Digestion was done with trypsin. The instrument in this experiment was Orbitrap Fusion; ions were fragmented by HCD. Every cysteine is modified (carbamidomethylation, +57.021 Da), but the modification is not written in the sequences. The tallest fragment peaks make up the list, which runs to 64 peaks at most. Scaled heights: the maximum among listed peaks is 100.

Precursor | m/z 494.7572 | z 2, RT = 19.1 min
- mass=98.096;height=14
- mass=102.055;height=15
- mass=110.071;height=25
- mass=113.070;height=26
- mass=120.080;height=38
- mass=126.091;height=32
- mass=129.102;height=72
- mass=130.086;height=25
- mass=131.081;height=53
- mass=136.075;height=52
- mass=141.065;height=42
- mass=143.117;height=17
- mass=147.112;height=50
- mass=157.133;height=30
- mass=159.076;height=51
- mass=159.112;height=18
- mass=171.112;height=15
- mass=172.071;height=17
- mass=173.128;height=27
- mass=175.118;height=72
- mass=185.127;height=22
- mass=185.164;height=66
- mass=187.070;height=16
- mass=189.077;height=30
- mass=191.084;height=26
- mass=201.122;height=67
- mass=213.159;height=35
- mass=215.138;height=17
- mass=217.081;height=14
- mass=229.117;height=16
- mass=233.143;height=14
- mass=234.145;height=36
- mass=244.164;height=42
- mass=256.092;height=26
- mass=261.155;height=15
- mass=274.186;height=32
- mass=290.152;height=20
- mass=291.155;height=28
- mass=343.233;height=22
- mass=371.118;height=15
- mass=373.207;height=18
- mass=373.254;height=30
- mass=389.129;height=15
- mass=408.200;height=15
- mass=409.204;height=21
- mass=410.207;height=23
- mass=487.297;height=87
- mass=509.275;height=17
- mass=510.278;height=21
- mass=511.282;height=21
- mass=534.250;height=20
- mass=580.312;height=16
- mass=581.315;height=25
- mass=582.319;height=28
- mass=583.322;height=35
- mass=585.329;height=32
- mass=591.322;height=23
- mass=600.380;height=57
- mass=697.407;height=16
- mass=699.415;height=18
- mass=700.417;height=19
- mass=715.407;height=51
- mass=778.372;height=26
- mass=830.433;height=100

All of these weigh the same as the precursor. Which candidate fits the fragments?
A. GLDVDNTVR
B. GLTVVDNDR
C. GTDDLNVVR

Choice C, GTDDLNVVR. b and y ions matched to peaks: 3 for A, 3 for B and 9 for C.

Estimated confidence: 0.99
Assigned peaks: 830.433 y7, 487.297 y4, 175.118 y1, 600.380 y5, 131.081 a2, 715.407 y6, 159.076 b2, 141.065 b2-H2O, 274.186 y2, 373.254 y3, 256.092 b3-H2O, 389.129 b4, 371.118 b4-H2O